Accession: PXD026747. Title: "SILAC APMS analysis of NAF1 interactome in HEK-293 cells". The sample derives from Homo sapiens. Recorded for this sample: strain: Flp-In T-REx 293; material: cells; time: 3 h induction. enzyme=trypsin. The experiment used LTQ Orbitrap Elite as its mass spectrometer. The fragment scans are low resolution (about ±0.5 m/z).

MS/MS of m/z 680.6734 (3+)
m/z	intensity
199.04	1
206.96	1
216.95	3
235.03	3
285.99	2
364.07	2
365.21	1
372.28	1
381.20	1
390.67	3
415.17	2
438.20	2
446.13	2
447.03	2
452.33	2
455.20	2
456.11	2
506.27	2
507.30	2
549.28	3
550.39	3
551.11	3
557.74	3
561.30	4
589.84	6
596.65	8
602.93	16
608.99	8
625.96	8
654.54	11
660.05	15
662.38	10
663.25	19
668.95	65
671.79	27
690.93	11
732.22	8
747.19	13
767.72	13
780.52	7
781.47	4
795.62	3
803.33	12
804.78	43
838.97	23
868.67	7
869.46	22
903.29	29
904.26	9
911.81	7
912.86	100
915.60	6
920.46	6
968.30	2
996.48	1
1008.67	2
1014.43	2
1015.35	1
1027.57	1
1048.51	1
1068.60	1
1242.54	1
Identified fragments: 780.52: y8+, 390.67: y8++, 1008.67: y10+ +VE, 561.30: y11++ +L, 625.96: y12++ +E, 747.19: y14++ +IE, 804.78: y15++ +D, 912.86: y17++ +SE, 608.99: y17+++, 216.95: b2+ +DT, 795.62: y15-H2O++, 285.99: b3-H2O+, 415.17: b4-H2O+, 781.47: y8+ 13C
Best match: DTSEDIEELVEPVAAHGPK[Label:2H(4)], 0.99
Monoisotopic mass: 2038.9997 Da; Error: -0.6 ppm; Explained intensity: 35%; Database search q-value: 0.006; Source protein: 26S proteasome non-ATPase regulatory subunit 1 (PSMD1, Q99460); Residues: 916-934; Organism: Homo sapiens; Observed mass: 2038.998 Da